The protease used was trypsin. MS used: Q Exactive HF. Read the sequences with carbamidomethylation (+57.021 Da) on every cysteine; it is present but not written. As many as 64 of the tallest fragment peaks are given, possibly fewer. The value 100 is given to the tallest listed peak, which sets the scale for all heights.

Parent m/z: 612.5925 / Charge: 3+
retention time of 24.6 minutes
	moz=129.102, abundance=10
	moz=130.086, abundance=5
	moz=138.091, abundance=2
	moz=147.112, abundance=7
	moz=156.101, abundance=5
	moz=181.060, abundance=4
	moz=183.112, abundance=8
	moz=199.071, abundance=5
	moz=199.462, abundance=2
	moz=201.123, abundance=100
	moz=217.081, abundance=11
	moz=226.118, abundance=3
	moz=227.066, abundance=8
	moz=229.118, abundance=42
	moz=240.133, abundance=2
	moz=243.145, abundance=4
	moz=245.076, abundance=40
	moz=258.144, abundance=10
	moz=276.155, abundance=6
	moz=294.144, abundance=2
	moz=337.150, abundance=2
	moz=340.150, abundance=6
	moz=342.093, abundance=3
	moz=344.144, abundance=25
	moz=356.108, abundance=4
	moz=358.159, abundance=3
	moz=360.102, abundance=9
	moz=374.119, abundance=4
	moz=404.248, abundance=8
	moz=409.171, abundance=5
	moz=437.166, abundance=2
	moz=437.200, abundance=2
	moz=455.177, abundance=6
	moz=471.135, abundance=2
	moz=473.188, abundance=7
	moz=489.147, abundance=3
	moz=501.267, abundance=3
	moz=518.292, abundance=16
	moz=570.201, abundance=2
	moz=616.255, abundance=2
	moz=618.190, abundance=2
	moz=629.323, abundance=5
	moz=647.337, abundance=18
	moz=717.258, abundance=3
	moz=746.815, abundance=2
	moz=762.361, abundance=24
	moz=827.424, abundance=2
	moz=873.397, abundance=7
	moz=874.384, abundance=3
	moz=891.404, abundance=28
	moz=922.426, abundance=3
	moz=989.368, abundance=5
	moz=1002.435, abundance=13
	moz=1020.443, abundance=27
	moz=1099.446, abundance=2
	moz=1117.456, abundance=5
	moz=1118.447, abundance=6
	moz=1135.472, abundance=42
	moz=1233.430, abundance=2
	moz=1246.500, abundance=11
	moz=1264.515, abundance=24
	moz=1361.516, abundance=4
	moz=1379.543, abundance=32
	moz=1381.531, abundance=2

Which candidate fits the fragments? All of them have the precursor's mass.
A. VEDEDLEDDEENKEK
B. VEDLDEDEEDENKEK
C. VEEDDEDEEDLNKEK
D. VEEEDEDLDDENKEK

B, VEDLDEDEEDENKEK.

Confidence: secure, 99%
Explained peaks: 201.123 = a2, 229.118 = b2, 1135.472 = y9, 245.076 = int ED, 1379.543 = y11, 891.404 = y7, 1020.443 = y8, 344.144 = b3, 1264.515 = y10, 762.361 = y6, 647.337 = y5, 518.292 = y4, 1002.435 = y8-18, 1246.500 = y10-18, 217.081 = int ED-28, 258.144 = y2-18, 129.102 = y1-18, 360.102 = int DED, 404.248 = y3, 227.066 = int ED-18, 873.397 = y7-18, 473.188 = int EDLD, 147.112 = y1, 276.155 = y2, 1118.447 = y9-17, 340.150 = int EDL-18, 1117.456 = y9-18, 130.086 = y1-17, 629.323 = y5-18, 356.108 = int EDE-18, 374.119 = int EDE, 243.145 = int NK, 358.159 = int EDL, 874.384 = y7-17, 342.093 = int DED-18, 501.267 = y4-17, 489.147 = int DEDE, 746.815 = y12^2, 437.200 = y7-18^2